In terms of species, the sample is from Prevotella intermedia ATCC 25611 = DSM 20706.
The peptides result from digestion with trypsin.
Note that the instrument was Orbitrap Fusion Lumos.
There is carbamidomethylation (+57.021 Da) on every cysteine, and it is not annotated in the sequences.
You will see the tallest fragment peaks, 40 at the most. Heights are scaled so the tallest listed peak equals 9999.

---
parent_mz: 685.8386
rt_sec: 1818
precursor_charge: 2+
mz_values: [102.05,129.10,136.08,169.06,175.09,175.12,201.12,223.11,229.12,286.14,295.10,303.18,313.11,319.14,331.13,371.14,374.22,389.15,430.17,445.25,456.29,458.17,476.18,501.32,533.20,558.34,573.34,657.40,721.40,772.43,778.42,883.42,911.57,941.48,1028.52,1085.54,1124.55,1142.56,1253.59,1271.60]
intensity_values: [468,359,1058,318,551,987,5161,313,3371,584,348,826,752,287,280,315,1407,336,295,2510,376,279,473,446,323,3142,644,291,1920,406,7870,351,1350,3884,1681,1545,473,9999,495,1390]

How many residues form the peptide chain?
A total of 14 residues.

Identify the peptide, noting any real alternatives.
VEGGSYGYLAAGAR
Confidence: confident

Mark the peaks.
ion	m/z
Imm-E	102.05
Imm-Y	136.08
y1	175.12
a2	201.12
b2	229.12
b3	286.14
y3	303.18
internal EGGS	331.13
y4	374.22
y5	445.25
y6	558.34
y7	721.40
y8	778.42
y9	941.48
y10	1028.52
y11	1085.54
y12-H2O	1124.55
y12	1142.56
y13-H2O	1253.59
y13	1271.60

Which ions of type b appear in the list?
b2 and b3.